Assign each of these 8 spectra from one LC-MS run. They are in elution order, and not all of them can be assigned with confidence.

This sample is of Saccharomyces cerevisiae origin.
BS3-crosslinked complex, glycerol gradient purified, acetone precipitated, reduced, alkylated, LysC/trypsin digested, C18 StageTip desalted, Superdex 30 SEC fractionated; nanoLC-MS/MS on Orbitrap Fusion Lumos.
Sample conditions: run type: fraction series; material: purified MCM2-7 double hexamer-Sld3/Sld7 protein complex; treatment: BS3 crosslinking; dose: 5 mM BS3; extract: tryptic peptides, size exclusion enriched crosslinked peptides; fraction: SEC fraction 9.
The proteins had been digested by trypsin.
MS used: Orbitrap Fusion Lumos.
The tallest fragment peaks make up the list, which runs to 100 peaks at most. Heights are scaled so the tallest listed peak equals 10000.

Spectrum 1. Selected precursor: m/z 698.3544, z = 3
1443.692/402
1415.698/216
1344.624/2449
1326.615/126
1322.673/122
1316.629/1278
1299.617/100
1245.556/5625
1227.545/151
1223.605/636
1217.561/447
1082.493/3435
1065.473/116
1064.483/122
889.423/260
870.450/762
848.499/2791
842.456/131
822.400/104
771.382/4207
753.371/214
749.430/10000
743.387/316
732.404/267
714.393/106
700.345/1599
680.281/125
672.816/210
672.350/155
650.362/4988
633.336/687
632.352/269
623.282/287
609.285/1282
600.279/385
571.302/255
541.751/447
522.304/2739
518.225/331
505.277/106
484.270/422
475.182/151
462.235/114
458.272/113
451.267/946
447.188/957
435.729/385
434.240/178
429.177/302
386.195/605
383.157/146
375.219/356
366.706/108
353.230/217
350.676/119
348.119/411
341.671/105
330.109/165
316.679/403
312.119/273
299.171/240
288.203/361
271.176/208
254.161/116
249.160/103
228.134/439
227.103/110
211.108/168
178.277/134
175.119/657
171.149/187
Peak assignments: {"y1+ +R": 175.119, "y2+ +I": 288.203, "y3+ +Y": 451.267, "y4+ +A": 522.304, "y5+ +Q": 650.362, "y6+ +V": 749.430, "y6++": 375.219, "y7+ +V": 848.499, "y10+ +N[-17.0265]DY": 1223.605, "y11+ +V": 1322.673, "b2+ +RP": 254.161, "b3+ +V": 353.230, "b4+ +M": 484.270, "b5+ +S": 571.302, "b6+ +E": 700.345, "b6++": 350.676, "b7+ +A": 771.382, "b7++": 386.195, "b8+ +V": 870.450, "b8++": 435.729, "b10+ +N[-17.0265]D": 1082.493, "b10++": 541.751, "b11+ +Y": 1245.556, "b11++": 623.282, "b12+ +V": 1344.624, "b12++": 672.816, "b13+ +V": 1443.692, "y2-NH3+": 271.176, "y3-NH3+": 434.240, "y4-NH3+": 505.277, "y5-NH3+": 633.336, "y6-NH3+": 732.404, "y6-NH3++": 366.706, "b6-H2O++": 341.671, "b7-H2O+": 753.371, "b10-H2O+": 1064.483, "b10-NH3+": 1065.473, "b11-H2O+": 1227.545, "b12-H2O+": 1326.615, "a6+": 672.350, "a7+": 743.387, "a8+": 842.456, "a11+": 1217.561, "a12+": 1316.629, "a13+": 1415.698, "int. VQ": 228.134, "int. VQA": 299.171, "int. VN[-17.0265]D": 312.119, "int. AVN[-17.0265]D": 383.157, "int. VMSE": 447.188, "int. VQAY": 462.235, "int. VN[-17.0265]DY": 475.182}
Possible identities:
1) RPVMSEAVN[-17.0265]DYVVQAYIR: 75%

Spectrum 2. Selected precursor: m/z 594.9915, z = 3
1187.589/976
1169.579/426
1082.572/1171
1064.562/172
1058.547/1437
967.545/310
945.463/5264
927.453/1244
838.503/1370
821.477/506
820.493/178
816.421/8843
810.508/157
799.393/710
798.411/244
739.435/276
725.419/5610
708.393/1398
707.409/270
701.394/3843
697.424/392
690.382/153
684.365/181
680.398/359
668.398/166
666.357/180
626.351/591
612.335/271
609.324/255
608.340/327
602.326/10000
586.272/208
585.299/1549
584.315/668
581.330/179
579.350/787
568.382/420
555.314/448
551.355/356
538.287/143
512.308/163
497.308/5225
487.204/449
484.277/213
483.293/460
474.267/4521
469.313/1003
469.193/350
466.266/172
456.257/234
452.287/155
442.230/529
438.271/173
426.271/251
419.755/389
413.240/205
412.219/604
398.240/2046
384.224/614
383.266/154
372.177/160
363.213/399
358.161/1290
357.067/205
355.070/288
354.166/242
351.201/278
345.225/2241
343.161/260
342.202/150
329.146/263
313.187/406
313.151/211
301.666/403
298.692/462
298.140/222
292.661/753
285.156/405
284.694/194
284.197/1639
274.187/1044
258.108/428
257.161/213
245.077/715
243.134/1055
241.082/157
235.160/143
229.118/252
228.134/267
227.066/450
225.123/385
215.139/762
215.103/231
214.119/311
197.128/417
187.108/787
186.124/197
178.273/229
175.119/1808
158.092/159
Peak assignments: {"y1+ +R": 175.119, "y2+ +V": 274.187, "y3+ +A": 345.225, "y4+ +E": 474.267, "y5+ +Q": 602.326, "y5++": 301.666, "y6+ +V": 701.394, "y6++": 351.201, "y7+ +D": 816.421, "y8+ +E": 945.463, "y9+ +L": 1058.547, "y10+ +E": 1187.589, "b2+ +[+42.0106]-LK": 284.197, "b3+ +N": 398.240, "b4+ +V": 497.308, "b5++ +V": 298.692, "b6+ +E": 725.419, "b6++": 363.213, "b7+ +L": 838.503, "b7++": 419.755, "b8+ +E": 967.545, "b8++": 484.277, "b9+ +D": 1082.572, "y1-NH3+": 158.092, "y2-NH3+": 257.161, "y4-H2O+": 456.257, "y5-H2O+": 584.315, "y5-NH3+": 585.299, "y5-H2O++": 292.661, "y6-NH3+": 684.365, "y7-H2O+": 798.411, "y7-NH3+": 799.393, "y8-H2O+": 927.453, "y10-H2O+": 1169.579, "b5-NH3+": 579.350, "b6-H2O+": 707.409, "b6-NH3+": 708.393, "b7-H2O+": 820.493, "b7-NH3+": 821.477, "b9-H2O+": 1064.562, "a4+": 469.313, "a6+": 697.424, "a7+": 810.508, "int. NV-CO": 186.124, "int. DV-CO": 187.108, "int. NV": 214.119, "int. DV": 215.103, "int. EL-CO": 215.139, "int. EL-H2O": 225.123, "int. ED-H2O": 227.066, "int. VQ": 228.134, "int. VE": 229.118, "int. EL": 243.134, "int. ED": 245.077, "int. QE": 258.108, "int. NVV": 313.187, "int. QEA": 329.146, "int. VEL": 342.202, "int. DVQ": 343.161, "int. ELE-H2O": 354.166, "int. LED": 358.161, "int. ELE": 372.177, "int. NVVE": 442.230, "int. ELED": 487.204}
Possible identities:
1) [+42.0106]-LKNVVELEDVQEAVR: 45%
2) LK[+42.0106]NVVELEDVQEAVR: 40%

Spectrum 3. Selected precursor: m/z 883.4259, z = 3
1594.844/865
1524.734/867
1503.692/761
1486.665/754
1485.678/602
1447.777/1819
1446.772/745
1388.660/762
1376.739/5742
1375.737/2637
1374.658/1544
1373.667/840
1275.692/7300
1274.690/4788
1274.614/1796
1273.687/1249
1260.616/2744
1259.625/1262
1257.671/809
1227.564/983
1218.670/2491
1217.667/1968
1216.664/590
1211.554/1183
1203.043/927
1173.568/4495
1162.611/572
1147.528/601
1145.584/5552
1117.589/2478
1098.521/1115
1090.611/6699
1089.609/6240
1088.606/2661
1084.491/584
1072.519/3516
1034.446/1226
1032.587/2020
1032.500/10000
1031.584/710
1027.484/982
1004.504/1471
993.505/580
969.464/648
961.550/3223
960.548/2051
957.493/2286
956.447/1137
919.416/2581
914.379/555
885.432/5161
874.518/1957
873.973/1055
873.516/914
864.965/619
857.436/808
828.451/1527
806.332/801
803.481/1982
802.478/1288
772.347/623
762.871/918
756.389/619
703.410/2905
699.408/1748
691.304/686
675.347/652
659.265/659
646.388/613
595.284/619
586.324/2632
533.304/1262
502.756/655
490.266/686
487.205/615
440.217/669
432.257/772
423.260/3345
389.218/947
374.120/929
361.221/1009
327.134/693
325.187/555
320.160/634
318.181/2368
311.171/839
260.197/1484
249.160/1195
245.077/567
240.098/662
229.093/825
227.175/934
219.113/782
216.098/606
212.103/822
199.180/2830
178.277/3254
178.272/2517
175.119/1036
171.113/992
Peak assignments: {"y2+ +IK": 260.197, "y3+ +Y": 423.260, "y4+ +Y": 586.324, "y5+ +L": 699.408, "y6+ +E": 828.451, "y7+ +E": 957.493, "y8+ +D": 1072.519, "y9+ +T": 1173.568, "y10+ +T": 1274.614, "y11+ +N": 1388.660, "y12+ +N[+0.9840]": 1503.692, "y19++": 1211.554, "b2+ +IL": 227.175, "b6+": 756.389, "b7+ +E": 885.432, "b8+ +F": 1032.500, "b9+ +I": 1145.584, "b10+ +N[+0.9840]": 1260.616, "b11+ +N": 1374.658, "y12-H2O+": 1485.678, "y12-NH3+": 1486.665, "y19-NH3++": 1203.043, "a2+": 199.180, "a7+": 857.436, "a8+": 1004.504, "a9+": 1117.589, "int. DEE": 374.120, "int. LYY": 440.217, "int. DEEL": 487.205}
Possible identities:
1) ILDEREEFIN[+0.9840]NTTDEELYYIK: 80%
2) ILDEREEFINN[+0.9840]TTDEELYYIK: 20%

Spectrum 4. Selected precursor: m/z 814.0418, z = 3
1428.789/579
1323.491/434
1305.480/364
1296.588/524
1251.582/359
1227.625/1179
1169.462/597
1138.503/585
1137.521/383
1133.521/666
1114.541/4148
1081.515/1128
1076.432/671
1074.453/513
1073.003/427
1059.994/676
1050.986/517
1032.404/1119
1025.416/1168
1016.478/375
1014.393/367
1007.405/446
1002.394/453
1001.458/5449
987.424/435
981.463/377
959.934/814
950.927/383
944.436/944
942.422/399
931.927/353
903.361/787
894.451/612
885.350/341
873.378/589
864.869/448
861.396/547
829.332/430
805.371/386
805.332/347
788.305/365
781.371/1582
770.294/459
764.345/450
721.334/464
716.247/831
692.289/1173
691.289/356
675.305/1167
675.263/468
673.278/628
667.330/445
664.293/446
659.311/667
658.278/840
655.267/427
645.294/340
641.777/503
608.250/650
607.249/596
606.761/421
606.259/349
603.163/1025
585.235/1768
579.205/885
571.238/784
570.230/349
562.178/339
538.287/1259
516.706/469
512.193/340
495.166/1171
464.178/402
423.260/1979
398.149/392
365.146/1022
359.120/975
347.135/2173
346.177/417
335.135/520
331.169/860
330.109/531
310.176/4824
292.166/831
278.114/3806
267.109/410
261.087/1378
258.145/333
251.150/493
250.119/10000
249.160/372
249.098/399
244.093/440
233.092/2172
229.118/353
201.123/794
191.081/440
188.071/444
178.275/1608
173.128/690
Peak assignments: {"y2+ +YK": 310.176, "y3+ +I": 423.260, "y4+ +D": 538.287, "y5+ +E": 667.330, "y6+ +N": 781.371, "y7+ +Y": 944.436, "y8+ +G": 1001.458, "y9+ +I": 1114.541, "y10+ +L": 1227.625, "b2+ +NY": 278.114, "b3+ +S": 365.146, "b9+": 1076.432, "b10++ +H": 607.249, "y2-H2O+": 292.166, "y6-NH3+": 764.345, "y14-NH3++": 873.378, "y18-H2O++": 1073.003, "b2-NH3+": 261.087, "b3-H2O+": 347.135, "b19-H2O++": 1138.503, "a2+": 250.119, "int. SL-CO": 173.128, "int. SL": 201.123, "int. DI": 229.118, "int. NE": 244.093, "int. HL": 251.150, "int. GYN": 335.135, "int. NED": 359.120, "int. GYNE": 464.178}
Possible identities:
1) NYSLTVNMEHLIGYNEDIYK, carrying an aluminium ion in place of three protons (+23.958 Da) at an undetermined site: 90%

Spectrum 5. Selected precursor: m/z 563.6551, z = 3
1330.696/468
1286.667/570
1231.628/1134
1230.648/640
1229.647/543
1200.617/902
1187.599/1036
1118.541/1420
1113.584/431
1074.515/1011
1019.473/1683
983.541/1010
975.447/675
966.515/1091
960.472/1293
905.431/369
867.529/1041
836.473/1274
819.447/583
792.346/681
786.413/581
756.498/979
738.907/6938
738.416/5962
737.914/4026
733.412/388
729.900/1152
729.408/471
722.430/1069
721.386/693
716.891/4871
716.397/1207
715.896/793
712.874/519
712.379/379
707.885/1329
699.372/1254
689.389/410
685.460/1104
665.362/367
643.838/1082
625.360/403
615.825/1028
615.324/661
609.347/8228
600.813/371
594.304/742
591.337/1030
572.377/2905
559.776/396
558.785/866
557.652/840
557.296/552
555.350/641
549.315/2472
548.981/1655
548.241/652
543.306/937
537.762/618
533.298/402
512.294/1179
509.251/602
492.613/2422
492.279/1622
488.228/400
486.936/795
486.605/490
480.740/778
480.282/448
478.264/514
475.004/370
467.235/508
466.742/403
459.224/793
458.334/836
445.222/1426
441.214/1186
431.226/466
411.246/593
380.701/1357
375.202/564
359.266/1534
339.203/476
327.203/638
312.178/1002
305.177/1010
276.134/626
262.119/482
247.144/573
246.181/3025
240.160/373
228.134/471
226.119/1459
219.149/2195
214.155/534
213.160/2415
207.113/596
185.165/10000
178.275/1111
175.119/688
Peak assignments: {"y2+ +VK": 246.181, "y3+ +I": 359.266, "y4+ +V": 458.334, "y5+ +N": 572.377, "y6+ +I": 685.460, "y7+ +A": 756.498, "y13++": 738.907, "b2+ +VI": 213.160, "b11+": 1231.628, "b12+ +V": 1330.696, "y5-NH3+": 555.350, "y13-H2O++": 729.900, "a2+": 185.165, "precursor-H2O+++": 557.652, "int. INV": 327.203, "int. IPQ": 339.203}
Possible identities:
1) VIPQLTQEAINVIVK with an aluminium ion in place of three protons (+23.958 Da); the site is not settled: 90%

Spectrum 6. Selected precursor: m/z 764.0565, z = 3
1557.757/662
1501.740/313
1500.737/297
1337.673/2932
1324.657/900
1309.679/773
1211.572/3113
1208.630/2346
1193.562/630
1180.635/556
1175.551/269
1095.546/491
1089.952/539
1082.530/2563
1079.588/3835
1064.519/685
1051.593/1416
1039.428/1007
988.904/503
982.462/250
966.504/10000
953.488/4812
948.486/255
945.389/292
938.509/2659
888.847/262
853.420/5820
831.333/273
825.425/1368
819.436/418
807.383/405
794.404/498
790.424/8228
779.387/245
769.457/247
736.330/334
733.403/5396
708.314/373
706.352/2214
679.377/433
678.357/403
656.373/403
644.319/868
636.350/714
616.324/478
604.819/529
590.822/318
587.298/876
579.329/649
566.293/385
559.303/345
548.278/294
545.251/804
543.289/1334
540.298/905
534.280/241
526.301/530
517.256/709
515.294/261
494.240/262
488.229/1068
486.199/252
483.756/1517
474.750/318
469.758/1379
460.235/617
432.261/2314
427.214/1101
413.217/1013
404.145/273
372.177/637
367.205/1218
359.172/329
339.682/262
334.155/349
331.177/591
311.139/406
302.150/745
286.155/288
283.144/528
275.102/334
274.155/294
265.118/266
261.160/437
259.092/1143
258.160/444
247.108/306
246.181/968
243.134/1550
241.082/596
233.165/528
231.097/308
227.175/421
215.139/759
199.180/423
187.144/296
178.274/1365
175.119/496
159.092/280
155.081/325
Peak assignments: {"y2+ +VK": 246.181, "y3+ +W": 432.261, "y4+ +F": 579.329, "y5+ +G": 636.350, "y6+ +P": 733.403, "y6++": 367.205, "y7+ +G": 790.424, "y8+ +Y": 953.488, "y9+ +E": 1082.530, "y10+ +E": 1211.572, "y11+ +L": 1324.657, "b4+": 543.289, "b5+ +Y": 706.352, "b6+ +F": 853.420, "b6++": 427.214, "b7+ +L": 966.504, "b7++": 483.756, "b8+ +L": 1079.588, "b8++": 540.298, "b9+ +E": 1208.630, "b9++": 604.819, "b10+ +E": 1337.673, "b11+ +Y": 1500.737, "b12+ +G": 1557.757, "b12++": 779.387, "y9-H2O+": 1064.519, "y10-H2O+": 1193.562, "b7-H2O+": 948.486, "b7-H2O++": 474.750, "a4+": 515.294, "a5+": 678.357, "a6+": 825.425, "a7+": 938.509, "a8+": 1051.593, "a9+": 1180.635, "a10+": 1309.679, "int. GP": 155.081, "int. LL-CO": 199.180, "int. LE-CO": 215.139, "int. LL": 227.175, "int. EE-CO": 231.097, "int. FL-CO": 233.165, "int. EE-H2O": 241.082, "int. LE": 243.134, "int. WV-CO": 258.160, "int. EE": 259.092, "int. FL": 261.160, "int. YF-CO": 283.144, "int. WV": 286.155, "int. PGF": 302.150, "int. YF": 311.139, "int. FW": 334.155, "int. GPGF": 359.172, "int. LEE": 372.177, "int. PGFW": 488.229, "int. PGFWV": 587.298, "immonium W": 159.092, "b11+ 13C": 1501.740}
Possible identities:
1) SRK[+42.0106]EYFLLEEYGPGFWVK: 80%
2) [+42.0106]-SRKEYFLLEEYGPGFWVK: 10%

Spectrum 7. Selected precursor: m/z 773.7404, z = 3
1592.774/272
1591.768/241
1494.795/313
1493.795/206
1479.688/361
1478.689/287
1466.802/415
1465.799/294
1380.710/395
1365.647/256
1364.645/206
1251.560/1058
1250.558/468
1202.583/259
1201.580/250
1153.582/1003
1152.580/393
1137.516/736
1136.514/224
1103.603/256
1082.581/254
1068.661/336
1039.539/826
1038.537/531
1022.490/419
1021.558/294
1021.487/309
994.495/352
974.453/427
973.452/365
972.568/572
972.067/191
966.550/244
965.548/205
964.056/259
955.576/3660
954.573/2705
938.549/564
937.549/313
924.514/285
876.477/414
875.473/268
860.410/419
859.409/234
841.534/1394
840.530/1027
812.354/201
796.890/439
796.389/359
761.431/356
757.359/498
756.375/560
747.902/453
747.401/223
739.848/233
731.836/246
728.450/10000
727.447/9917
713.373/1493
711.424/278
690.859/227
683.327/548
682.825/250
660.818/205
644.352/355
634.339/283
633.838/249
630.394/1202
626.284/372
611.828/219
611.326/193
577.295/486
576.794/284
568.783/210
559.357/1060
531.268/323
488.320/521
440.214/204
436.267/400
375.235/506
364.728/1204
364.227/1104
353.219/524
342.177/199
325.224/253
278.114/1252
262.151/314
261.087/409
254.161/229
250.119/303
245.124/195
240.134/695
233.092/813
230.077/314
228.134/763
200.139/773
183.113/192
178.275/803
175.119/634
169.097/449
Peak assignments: {"y1+ +R": 175.119, "y2+ +S": 262.151, "y3+ +L": 375.235, "y4+ +L": 488.320, "y5+ +A": 559.357, "y6+ +A": 630.394, "y7+ +P": 727.447, "y7++": 364.227, "y8+ +L": 840.530, "y9+ +N": 954.573, "b2+ +YN": 278.114, "b4+ +PR": 531.268, "b5+ +L": 644.352, "b8+ +S[+79.9663]PL": 1021.487, "b9+ +D": 1136.514, "y2-NH3+": 245.124, "y9-NH3+": 937.549, "y18-H3PO4++": 972.067, "b2-NH3+": 261.087, "b6-H3PO4+": 713.373, "b9-H3PO4+": 1038.537, "a2+": 250.119, "int. PA": 169.097, "int. IN-CO": 200.139, "int. IN": 228.134, "int. PAA": 240.134, "int. PR": 254.161, "int. LPAA": 353.219, "y7++ 13C": 364.728, "y7+ 13C": 728.450, "y8+ 13C": 841.534, "y9-NH3+ 13C": 938.549, "y9+ 13C": 955.576, "y18-H3PO4++ 13C": 972.568, "b8+ 13C": 1022.490, "b9-H3PO4+ 13C": 1039.539, "b9+ 13C": 1137.516}
Possible identities:
1) YNPRLS[+79.9663]PLDN[+0.9840]INLPAALLSR isolated at M+1: 50%
2) YNPRLS[+79.9663]PLDNINLPAALLSR isolated at M+2: 40%

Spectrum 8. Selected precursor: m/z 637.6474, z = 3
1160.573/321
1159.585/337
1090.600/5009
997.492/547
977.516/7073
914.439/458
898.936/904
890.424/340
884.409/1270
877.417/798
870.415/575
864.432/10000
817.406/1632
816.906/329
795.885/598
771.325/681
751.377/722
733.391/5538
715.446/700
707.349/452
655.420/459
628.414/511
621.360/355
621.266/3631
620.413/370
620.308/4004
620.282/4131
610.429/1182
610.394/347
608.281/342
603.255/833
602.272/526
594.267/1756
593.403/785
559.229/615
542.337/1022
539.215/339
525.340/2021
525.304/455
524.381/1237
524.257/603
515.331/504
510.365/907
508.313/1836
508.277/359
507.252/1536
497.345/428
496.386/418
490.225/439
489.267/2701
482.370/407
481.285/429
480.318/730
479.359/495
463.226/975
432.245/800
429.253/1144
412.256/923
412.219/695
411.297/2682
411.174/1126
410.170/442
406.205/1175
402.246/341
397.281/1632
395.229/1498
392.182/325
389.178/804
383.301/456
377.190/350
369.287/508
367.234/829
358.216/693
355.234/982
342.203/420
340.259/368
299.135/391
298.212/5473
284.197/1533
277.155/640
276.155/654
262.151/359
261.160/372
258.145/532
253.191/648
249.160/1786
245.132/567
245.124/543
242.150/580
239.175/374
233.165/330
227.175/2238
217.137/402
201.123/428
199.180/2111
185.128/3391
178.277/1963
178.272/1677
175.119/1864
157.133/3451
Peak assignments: {"y1+ +R": 175.119, "y2+ +S": 262.151, "y4+ +GS": 406.205, "y5+ +T": 507.252, "y7+ +IM": 751.377, "y8+ +Y": 914.439, "b2+ +IY": 277.155, "b6+": 771.325, "b7+ +L": 884.409, "b8+ +L": 997.492, "y2-NH3+": 245.124, "y4-NH3+": 389.178, "y5-NH3+": 490.225, "y6-H2O+": 620.282, "y6-NH3+": 621.266, "y15-H2O++": 890.424, "a2+": 249.160}
Possible identities:
1) IYNELNLLYIMTGSSR plus an aluminium ion in place of three protons (+23.958 Da), site not determined: 90%